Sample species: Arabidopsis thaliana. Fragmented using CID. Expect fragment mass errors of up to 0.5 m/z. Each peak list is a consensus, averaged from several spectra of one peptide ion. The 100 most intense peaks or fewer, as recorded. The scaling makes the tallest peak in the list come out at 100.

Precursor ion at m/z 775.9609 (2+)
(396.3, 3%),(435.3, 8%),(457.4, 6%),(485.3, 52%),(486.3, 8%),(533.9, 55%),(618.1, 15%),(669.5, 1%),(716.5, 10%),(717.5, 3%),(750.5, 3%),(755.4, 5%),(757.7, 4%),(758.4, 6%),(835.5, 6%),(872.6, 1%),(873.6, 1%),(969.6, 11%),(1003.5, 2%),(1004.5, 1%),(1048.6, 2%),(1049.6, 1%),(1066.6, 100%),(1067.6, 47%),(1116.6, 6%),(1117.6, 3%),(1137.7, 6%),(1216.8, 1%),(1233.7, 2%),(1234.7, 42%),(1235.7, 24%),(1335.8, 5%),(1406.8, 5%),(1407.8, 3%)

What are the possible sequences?
[+144.1021]-ATPAPPVGPALGSK[+144.1021] (0.99)

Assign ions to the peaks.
{"396.3": "b3-H2O", "435.3": "y3", "457.4": "a4", "485.3": "b4", "486.3": "b4 iso1", "533.9": "y10²⁺", "618.1": "y12²⁺", "716.5": "y6", "717.5": "y6 iso1", "750.5": "a7", "755.4": "y7-H2O", "835.5": "b8", "872.6": "y8", "873.6": "y8 iso1", "969.6": "y9", "1003.5": "b10", "1004.5": "b10 iso1", "1048.6": "y10-H2O", "1066.6": "y10", "1067.6": "y10 iso1", "1116.6": "b11", "1117.6": "b11 iso1", "1137.7": "y11", "1216.8": "y12-H2O", "1234.7": "y12", "1235.7": "y12 iso1", "1335.8": "y13"}

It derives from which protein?
Large ribosomal subunit protein uL11c (RPL11, Q9MAP3), residues 87 to 100.